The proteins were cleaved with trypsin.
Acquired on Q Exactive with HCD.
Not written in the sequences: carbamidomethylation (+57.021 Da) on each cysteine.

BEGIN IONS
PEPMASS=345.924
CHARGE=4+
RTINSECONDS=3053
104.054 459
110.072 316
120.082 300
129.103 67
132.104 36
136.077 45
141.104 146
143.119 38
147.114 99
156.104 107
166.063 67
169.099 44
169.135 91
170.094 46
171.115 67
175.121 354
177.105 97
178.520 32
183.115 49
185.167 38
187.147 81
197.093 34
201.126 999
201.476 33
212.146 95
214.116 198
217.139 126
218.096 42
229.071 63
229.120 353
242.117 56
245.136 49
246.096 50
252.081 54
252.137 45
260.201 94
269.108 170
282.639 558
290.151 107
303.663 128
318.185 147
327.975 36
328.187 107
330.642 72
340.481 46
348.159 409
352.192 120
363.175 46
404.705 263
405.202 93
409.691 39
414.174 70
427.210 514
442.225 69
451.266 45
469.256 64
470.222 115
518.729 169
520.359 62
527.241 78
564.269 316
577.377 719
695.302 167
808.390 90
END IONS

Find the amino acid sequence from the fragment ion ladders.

The precursor has m/z 345.924 and charge 4+, which gives a neutral mass of 1379.667 Da.

y-ion series, C-terminus onward, starting at 19.018 (water plus a proton):
y1 175.121: +156.103 = R
y2 290.151: +115.030 = D
y3 427.210: +137.059 = H
y4 564.269: +137.059 = H
y5 695.302: +131.033 = M
y6 808.390: +113.088 = L/I
Step from the last y ion to MH+: 572.28 = a stretch of undetermined residues

b ions: N-terminus first, starting mass one proton (1.007):
b2 229.120: +228.113 = a mass that would fit D + L/I, or E + V, or M + P
b3 328.187: +99.067 = V
b4 442.225: +114.038 = N

Between the cleavages of b 442.225 and y 808.390, by the precursor mass: 131.07 = M

Reading, N- to C-terminus: <gap 228.113>VNMLMHHDR (unresolved stretches are given as masses). Each L may be isoleucine.

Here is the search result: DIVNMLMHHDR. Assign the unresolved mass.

Gap 228.113 -> DI (228.111)
Its calculated mass is 1379.644 Da, and the precursor gives 1379.667.

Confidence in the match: 99%
Identified fragments: 104.05 = imm M, 110.07 = imm H, 175.12 = y1, 201.13 = a2, 217.14 = ML-CO internal, 229.12 = b2, 245.14 = ML internal, 269.11 = MH internal, 282.64 = y4(2+), 290.15 = y2, 328.19 = b3, 348.16 = y5(2+), 404.71 = y6(2+), 427.21 = y3, 442.23 = b4, 470.22 = y7(2+), 518.73 = y8-NH3(2+), 527.24 = y8(2+), 564.27 = y4, 695.30 = y5, 808.39 = y6